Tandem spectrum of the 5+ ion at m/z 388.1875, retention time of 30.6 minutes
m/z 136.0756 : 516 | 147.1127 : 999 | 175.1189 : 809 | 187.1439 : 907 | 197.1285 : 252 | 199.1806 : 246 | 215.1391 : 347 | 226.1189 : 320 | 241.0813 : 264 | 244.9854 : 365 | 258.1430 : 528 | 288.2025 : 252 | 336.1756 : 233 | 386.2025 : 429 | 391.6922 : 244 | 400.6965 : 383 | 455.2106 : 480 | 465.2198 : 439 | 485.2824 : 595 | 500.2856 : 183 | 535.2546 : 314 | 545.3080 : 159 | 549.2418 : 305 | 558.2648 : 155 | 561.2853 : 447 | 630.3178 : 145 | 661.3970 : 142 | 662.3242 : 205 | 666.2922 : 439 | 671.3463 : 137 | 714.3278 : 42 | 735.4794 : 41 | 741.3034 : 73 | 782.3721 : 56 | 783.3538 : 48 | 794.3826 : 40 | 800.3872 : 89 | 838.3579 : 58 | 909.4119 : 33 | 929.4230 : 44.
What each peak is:
147.1127,y1
535.2546,y4
666.2922,y5
794.3826,y6
909.4119,y7
455.2106,y7^2
671.3463,b5
336.1756,b5^2
800.3872,b6
400.6965,b6^2
929.4230,b7
465.2198,b7^2
258.1430,y2-NH3
386.2025,y3-H2O
782.3721,b6-H2O
783.3538,b6-NH3
391.6922,b6-H2O^2
Top candidate: KRQEEEEVDKMMEQK
How sure: 99%
Alternatives: nothing close
Calculated mass: 1935.9030 Da
Cleavages seen: 8 of 14
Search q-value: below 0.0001
Protein match: G protein pathway suppressor 2 (Gps2, Q921N8)
Location: 29-43
Neutral mass: 1935.901 Da

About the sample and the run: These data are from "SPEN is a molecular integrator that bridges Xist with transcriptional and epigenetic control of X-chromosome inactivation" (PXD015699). Organism of origin: Mus musculus. Sample details: material: nuclear extract; extract: GFP-trap immunoprecipitate. The peptides come from proteins digested with trypsin. MS2 spectra: HCD, acquired on Q Exactive HF-X.